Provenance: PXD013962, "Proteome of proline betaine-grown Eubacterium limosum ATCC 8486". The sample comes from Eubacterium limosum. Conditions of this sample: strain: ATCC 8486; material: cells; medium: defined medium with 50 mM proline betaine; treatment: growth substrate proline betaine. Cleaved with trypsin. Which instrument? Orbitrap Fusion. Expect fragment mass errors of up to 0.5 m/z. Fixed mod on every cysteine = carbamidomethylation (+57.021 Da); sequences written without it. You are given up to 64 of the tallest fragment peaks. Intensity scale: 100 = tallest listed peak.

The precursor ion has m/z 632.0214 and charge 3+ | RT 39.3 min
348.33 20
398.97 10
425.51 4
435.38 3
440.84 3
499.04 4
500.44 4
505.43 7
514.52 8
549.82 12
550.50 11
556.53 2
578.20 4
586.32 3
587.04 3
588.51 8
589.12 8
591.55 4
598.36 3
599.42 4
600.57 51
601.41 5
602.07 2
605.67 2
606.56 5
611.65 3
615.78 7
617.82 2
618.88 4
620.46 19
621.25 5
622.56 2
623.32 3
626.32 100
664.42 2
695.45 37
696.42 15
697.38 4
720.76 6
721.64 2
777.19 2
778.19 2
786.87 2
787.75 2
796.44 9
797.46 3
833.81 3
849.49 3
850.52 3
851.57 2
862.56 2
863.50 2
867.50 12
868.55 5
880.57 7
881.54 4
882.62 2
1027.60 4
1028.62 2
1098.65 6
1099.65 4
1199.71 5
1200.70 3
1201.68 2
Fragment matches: 348.33 y5++, 398.97 y6++, 435.38 y3, 440.84 b8++, 550.50 b5, 598.36 y4, 600.57 b11++, 626.32 precursor-H2O+++, 695.45 y5, 696.42 y5 isotope, 796.44 y6, 797.46 y6 isotope, 849.49 y7-H2O, 862.56 b8-H2O, 867.50 y7, 868.55 y7 isotope, 880.57 b8, 881.54 b8 isotope, 1027.60 b9, 1028.62 b9 isotope, 1098.65 b10, 1099.65 b10 isotope, 1199.71 b11, 1200.70 b11 isotope
Candidate: IPLIIDNTFATPYLFR, probability 99%
Mods: none
Formula: C92H140N20O23
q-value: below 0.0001
Observed mass: 1893.042 Da